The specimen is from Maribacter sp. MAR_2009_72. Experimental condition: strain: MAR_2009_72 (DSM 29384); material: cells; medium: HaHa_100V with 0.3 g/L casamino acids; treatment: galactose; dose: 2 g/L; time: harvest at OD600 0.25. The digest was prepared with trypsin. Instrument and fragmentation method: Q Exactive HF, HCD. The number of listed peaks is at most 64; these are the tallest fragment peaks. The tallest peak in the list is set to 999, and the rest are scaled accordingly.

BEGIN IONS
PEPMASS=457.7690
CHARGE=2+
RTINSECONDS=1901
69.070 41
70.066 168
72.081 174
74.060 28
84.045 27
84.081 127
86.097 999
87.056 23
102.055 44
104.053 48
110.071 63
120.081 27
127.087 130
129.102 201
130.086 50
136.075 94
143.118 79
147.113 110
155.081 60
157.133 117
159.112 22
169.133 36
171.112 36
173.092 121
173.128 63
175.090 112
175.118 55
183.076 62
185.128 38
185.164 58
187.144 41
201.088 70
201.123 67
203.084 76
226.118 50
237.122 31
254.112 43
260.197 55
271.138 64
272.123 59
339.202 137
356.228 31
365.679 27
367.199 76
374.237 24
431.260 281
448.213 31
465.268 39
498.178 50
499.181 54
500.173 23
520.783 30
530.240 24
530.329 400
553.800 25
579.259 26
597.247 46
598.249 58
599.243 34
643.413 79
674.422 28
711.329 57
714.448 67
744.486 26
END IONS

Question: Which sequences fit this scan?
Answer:
- EAAIVGNLK: very strong

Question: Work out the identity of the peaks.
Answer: {"imm(V)": 72.081, "imm(E-H2O)": 84.045, "imm(K-NH3)": 84.081, "imm(L/I)": 86.097, "imm(N)": 87.056, "a(1)": 102.055, "y(1)-H2O": 129.102, "y(1)-NH3": 130.086, "y(1)": 147.113, "internal AI-CO": 157.133, "a(2)": 173.092, "b(2)-H2O": 183.076, "internal AI": 185.128, "b(2)": 201.088, "b(3)-H2O": 254.112, "y(2)": 260.197, "internal VGN": 271.138, "b(3)": 272.123, "y(3)-H2O": 356.228, "b(4)-H2O": 367.199, "y(3)": 374.237, "y(4)": 431.260, "y(5)": 530.329, "y(6)": 643.413, "y(7)": 714.448}

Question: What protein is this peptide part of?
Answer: Magnesium chelatase (CJ263_20775, A0A223VAT2, Maribacter cobaltidurans), residues 144 to 152.

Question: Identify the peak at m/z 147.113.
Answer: It is y(1) at m/z 147.113: the last residue (K), charge 1+.